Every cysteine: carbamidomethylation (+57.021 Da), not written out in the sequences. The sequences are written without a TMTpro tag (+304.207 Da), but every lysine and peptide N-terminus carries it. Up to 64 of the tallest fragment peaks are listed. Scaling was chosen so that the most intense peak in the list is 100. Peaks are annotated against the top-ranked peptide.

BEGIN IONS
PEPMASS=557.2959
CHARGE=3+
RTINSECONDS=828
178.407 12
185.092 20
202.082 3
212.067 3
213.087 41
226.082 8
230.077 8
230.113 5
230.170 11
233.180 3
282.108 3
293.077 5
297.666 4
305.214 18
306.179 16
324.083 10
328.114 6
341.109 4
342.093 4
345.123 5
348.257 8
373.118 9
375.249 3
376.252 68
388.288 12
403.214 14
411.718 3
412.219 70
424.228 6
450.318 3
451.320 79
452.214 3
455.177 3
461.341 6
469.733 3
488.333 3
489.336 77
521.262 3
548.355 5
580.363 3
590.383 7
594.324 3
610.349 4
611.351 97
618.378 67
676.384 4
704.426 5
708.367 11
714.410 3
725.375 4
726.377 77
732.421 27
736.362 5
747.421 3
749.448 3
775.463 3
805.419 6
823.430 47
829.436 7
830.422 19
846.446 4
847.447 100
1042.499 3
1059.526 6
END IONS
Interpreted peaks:
185.09 internal DP-CO
202.08 internal ND-CO
213.09 internal DP
230.08 internal ND
297.67 y2-NH3 2+
305.21 whole tag
306.18 y2 2+
328.11 internal DPD
348.26 a1
373.12 internal PDC
376.25 b1
403.21 y4-H2O 2+
412.22 y4 2+
451.32 y1
461.34 a2
469.73 y5 2+
489.34 b2
590.38 a3
594.32 y2-NH3
611.35 y2
618.38 b3
704.43 a4
708.37 y3-H2O
714.41 b4-H2O
726.38 y3
732.42 b4
805.42 y4-H2O
823.43 y4
829.44 b5-H2O
830.42 b5-NH3
847.45 b5
1042.50 b7-NH3
1059.53 b7
Interpretation: ALENDPDCK (99%)
Molecular formula: C58[13C]14H118N14[15N]4O24S; Calculated mass: 1668.8638 Da; Mass error: +1.2 ppm; Matched intensity: 86%; Bonds covered: 8 of 8; Protein's organism: Homo sapiens; Residues the ladder does not order: none

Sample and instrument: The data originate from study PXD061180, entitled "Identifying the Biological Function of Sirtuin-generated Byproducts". In terms of species, the sample is from Homo sapiens. Conditions of this sample: strain: HCT116; material: cell lysate; extract: soluble fraction after 48-58 °C heat gradient; multiplexed treatments: water control, O-acetyl-ADP-ribose, ADP-ribose, nicotinamide, NAD, AMP (1 mM each). Digest: trypsin. Acquisition details: instrument Orbitrap Fusion Lumos, fragmentation HCD.